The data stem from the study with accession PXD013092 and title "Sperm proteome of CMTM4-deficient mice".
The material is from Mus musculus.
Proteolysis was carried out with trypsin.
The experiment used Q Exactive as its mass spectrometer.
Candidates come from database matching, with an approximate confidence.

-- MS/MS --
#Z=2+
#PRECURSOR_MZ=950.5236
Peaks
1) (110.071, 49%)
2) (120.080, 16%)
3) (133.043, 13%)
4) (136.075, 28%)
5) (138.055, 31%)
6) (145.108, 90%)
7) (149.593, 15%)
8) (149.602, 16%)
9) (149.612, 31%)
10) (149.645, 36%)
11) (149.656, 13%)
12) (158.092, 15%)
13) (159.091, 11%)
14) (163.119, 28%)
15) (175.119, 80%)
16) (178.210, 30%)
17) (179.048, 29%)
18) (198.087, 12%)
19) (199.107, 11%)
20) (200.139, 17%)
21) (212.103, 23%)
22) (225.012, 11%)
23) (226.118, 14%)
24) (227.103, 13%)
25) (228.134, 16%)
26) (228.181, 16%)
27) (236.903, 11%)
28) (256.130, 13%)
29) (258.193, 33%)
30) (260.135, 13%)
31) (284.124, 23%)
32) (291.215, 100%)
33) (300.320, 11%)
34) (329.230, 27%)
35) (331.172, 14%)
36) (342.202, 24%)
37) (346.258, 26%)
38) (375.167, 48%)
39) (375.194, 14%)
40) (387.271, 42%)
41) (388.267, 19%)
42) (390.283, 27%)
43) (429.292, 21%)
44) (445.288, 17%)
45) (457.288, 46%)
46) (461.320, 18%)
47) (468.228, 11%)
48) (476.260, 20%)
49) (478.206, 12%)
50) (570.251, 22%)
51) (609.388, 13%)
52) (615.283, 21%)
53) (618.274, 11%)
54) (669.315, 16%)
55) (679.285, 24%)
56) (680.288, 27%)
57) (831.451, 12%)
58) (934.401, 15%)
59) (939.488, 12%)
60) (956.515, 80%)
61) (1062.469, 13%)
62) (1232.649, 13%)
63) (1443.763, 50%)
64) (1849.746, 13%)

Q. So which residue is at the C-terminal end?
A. Arginine (R).

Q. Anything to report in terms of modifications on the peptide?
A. Yes, report an iTRAQ 4-plex tag on the N-terminus.

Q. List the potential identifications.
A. [iTRAQ4plex]-IAQPNYIPTQQDVLR
Confidence: 99%

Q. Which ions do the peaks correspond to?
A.
- y1, 175.119
- y3, 387.271
- y8, 956.515
- y12, 1443.763
- b1, 258.193
- b2, 329.230
- b3, 457.288
- b6, 831.451
- y1-NH3, 158.092
- y8-NH3, 939.488
- a3, 429.292
- int. PNY, 375.167
- int. PTQQD, 570.251
- int. PTQQDV, 669.315
- immonium Y, 136.075
- whole tag, 145.108

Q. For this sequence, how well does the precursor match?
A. Taking 950.5241 as the calculated m/z, the error equals -0.5 ppm.

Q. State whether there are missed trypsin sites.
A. Zero.

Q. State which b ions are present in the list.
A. b1, b2, b3 and b6.